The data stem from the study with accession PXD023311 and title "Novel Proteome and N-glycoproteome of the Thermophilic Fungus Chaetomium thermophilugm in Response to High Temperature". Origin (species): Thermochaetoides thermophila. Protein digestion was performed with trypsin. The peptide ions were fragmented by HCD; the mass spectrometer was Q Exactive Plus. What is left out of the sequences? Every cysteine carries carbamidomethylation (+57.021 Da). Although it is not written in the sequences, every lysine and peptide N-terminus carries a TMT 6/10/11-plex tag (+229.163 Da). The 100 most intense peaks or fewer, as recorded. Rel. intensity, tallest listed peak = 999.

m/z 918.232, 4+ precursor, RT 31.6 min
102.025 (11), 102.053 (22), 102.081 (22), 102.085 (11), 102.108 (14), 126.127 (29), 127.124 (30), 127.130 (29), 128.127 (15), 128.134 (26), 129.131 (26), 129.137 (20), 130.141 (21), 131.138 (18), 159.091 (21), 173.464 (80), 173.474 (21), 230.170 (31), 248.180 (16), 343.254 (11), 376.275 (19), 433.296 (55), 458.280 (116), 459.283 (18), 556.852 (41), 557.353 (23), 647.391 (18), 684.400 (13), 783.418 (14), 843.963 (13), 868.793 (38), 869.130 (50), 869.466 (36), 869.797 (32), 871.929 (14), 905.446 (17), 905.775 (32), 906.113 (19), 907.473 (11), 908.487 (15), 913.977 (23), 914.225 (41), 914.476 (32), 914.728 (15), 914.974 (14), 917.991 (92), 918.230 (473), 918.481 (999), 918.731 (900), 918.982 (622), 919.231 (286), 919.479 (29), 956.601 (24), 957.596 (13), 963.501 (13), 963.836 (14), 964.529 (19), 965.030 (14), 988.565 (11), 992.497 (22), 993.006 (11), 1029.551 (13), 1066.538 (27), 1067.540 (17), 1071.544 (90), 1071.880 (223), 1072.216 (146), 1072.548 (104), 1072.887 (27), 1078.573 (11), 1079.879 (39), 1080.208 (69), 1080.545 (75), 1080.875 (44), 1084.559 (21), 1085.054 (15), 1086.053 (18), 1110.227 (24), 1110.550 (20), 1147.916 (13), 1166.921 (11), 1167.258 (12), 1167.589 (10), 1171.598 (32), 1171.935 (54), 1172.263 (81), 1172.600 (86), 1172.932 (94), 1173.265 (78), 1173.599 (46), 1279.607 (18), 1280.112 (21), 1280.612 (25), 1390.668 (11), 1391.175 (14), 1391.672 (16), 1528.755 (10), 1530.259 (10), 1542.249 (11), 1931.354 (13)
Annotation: 376.275 [y1], 433.296 [y2], 647.391 [y4], 956.601 [y7], 556.852 [y8 2+], 843.963 [y12 2+], 964.529 [y14 2+], 868.793 [y19 3+], 1071.544 [y25 3+], 343.254 [b1], 458.280 [b2], 783.418 [b5], 1066.538 [b8], 871.929 [b13 2+], 992.497 [b15 2+], 1279.607 [b19 2+], 905.446 [b20 3+], 1079.879 [b25 3+], 913.977 [prec-NH3 4+], 918.230 [prec 4+], 159.091 [imm W], 230.170 [intact tag], 126.127 [tag reporter], 127.124 [tag reporter], 127.130 [tag reporter], 128.127 [tag reporter], 128.134 [tag reporter], 129.131 [tag reporter], 129.137 [tag reporter], 130.141 [tag reporter], 131.138 [tag reporter], 459.283 [b2 isotope], 557.353 [y8 2+ isotope], 869.130 [y19 3+ isotope], 869.466 [y19 3+ 2nd isotope], 869.797 [y19 3+ 3rd isotope], 905.775 [b20 3+ isotope], 906.113 [b20 3+ 2nd isotope], 914.225 [prec-NH3 4+ isotope], 914.476 [prec-NH3 4+ 2nd isotope], 914.728 [prec-NH3 4+ 3rd isotope], 918.481 [prec 4+ isotope], 918.731 [prec 4+ 2nd isotope], 918.982 [prec 4+ 3rd isotope], 957.596 [y7 isotope], 965.030 [y14 2+ isotope], 993.006 [b15 2+ isotope], 1067.540 [b8 isotope], 1071.880 [y25 3+ isotope], 1072.216 [y25 3+ 2nd isotope], 1072.548 [y25 3+ 3rd isotope], 1080.208 [b25 3+ isotope], 1080.545 [b25 3+ 2nd isotope], 1080.875 [b25 3+ 3rd isotope], 1280.112 [b19 2+ isotope], 1280.612 [b19 2+ 2nd isotope]
Likeliest peptide: LDPNNPADREYVELQWSWDRPLVVDGK - 99%
Chemical formula: C160[13C]8H255N41[15N]2O49
Intensity explained: 77%
Backbone bonds with an ion: 11 of 26
Protein: Elongation factor 1-gamma-like protein (CTHT_0067860, G0SGX0)
Protein's organism: Chaetomium thermophilum
Precursor neutral mass: 3668.899 Da
Residues whose order the peaks leave open: P3-N5, P6-D8, R9-E13, L14-Q15, W16-D19, P21-V23, V24-D25